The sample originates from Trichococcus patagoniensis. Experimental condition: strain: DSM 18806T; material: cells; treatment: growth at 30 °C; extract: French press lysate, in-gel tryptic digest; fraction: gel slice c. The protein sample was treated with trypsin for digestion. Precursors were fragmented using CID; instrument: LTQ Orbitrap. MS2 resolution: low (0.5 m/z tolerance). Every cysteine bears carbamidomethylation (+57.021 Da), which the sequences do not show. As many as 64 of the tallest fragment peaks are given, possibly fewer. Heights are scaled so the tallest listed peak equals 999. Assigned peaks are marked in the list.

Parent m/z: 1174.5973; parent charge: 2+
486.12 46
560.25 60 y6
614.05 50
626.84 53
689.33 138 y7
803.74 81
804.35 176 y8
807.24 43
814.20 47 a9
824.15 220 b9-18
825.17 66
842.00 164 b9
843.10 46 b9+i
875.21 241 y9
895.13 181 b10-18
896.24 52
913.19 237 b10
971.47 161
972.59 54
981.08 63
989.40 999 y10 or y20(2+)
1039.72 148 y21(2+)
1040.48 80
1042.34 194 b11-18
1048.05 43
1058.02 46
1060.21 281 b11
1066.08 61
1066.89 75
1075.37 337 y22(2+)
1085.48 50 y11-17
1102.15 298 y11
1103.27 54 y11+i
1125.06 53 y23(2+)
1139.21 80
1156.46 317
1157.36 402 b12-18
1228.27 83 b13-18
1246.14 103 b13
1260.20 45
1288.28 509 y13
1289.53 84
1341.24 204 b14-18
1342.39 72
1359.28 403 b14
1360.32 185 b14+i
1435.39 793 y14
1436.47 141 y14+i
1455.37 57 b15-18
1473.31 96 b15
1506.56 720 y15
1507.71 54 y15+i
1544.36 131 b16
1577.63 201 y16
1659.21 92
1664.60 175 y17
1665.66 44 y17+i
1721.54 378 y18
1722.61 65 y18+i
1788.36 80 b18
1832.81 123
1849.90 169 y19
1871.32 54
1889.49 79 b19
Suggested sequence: VVATQQGSAAFDAINADETGIAAK
How sure: confident, 99%
Monoisotopic mass: 2347.1656 Da
Share of listed intensity explained: 83%
Bond coverage: 17 of 23
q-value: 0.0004
Protein match: Amino acid ABC transporter substrate-binding protein (PAAT family) (C8U37_101157, A0A2T5IR72)
Position in protein: 146-169
Protein's organism: Trichococcus patagoniensis
Precursor neutral mass: 2347.180 Da
Residues whose order the peaks leave open: T4-Q5, D12-A13, G20-K24